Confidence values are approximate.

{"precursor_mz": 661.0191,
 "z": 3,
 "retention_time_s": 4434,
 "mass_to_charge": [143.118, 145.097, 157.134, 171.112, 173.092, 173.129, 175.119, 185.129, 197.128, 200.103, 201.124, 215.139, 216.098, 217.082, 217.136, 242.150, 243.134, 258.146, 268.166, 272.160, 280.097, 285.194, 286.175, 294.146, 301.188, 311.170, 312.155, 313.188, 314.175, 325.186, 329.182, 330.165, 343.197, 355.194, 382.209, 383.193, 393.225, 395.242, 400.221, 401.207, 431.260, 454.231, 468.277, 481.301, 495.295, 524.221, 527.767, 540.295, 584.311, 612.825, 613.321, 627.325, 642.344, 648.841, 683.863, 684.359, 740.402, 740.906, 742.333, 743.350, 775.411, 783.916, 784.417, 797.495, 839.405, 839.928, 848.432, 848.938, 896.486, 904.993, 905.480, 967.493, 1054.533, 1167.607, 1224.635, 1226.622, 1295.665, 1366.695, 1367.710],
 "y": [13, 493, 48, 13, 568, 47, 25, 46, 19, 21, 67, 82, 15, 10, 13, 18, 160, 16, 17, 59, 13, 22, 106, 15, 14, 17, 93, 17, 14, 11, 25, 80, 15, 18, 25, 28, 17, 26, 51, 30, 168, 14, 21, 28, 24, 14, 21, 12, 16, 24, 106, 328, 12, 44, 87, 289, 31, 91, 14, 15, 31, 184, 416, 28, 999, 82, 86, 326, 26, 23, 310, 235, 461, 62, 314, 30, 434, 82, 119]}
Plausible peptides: {"TALESLAAGLSKPDSFFAR": "99%"}
Modifications: none; Precursor error: +1.9 ppm; Share of listed intensity explained: 71%; Cleavages seen: 15 of 18; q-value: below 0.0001; Species: Sordaria macrospora; Order taken from the database: T1-A2, P13-D14, F17-A18
Interpreted peaks: y7 (839.405), b2 (173.092), a2 (145.097), y9 (1054.533), y12 (1295.665), y5 (627.325), y11 (1224.635), y8 (967.493), y15++ (783.916), internal LE (243.134), y13 isotope (1367.710), b3 (286.175), internal LES-H2O (312.155), y13++ (683.863), y16++ (848.432), y16-NH3++ (839.928), internal LE-CO (215.139), y13 (1366.695), internal LES (330.165), internal SL (201.124), y10 (1167.607), internal SLA (272.160), internal AL-CO (157.134), internal SL-CO (173.129), internal AL (185.129), y14++ (740.402), y15-NH3++ (775.411), y1 (175.119), internal AGLS (329.182), y11++ (612.825), y17++ (904.993), y9++ (527.767), internal AAG (200.103), internal AGL (242.150), internal SKP (313.188), y3 (393.225), b3-H2O (268.166), y10++ (584.311), internal GLS (258.146), internal SLAA (343.197), internal GL (171.112), internal GL-CO (143.118), y4 (540.295), internal ES (217.082)

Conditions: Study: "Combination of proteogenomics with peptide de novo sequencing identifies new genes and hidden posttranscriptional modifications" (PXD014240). The biological material was derived from Sordaria macrospora. Sample details: strain: R19027 (wild type); genotype: wild type; genome: PRJNA391581; material: mycelium; time: 7 days; medium: BMM liquid medium; method: trypsin digestion, pH 8. Cleavage enzyme: trypsin.